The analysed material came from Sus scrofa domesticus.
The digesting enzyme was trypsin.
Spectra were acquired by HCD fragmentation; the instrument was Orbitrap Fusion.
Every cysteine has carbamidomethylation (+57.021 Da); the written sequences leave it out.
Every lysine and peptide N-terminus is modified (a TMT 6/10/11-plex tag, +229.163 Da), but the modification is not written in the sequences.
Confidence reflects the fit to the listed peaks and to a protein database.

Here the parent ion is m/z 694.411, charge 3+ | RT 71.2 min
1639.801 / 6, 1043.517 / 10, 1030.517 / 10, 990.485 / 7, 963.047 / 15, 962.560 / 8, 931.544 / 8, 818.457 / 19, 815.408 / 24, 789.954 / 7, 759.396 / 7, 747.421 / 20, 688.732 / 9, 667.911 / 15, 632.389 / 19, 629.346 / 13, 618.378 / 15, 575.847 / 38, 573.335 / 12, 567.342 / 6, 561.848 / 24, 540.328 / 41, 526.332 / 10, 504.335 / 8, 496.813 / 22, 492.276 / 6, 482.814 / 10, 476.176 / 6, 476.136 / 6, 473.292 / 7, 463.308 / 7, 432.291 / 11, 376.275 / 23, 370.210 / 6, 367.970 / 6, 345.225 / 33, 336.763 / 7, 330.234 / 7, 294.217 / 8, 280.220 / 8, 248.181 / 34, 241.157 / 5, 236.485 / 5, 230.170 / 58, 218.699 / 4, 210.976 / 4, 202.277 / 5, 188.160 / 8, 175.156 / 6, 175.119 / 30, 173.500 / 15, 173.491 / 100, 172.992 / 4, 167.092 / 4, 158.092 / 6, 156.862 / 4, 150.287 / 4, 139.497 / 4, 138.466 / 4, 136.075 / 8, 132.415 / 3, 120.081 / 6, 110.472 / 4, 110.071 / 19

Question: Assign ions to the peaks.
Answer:
230.17  tag ion
540.33  b5++
575.85  b6++
376.28  y1
496.81  b4++
747.42  y4
632.39  b7++
818.46  y5
618.38  y3
667.91  b8++
432.29  b3++
688.73  precursor-NH3+++
136.08  Y immonium
504.34  y2
931.54  y6
294.22  b1++

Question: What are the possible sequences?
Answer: KLYESALAENQK (99%)

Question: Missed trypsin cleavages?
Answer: Yes, 1; the enzyme did not cut after K1.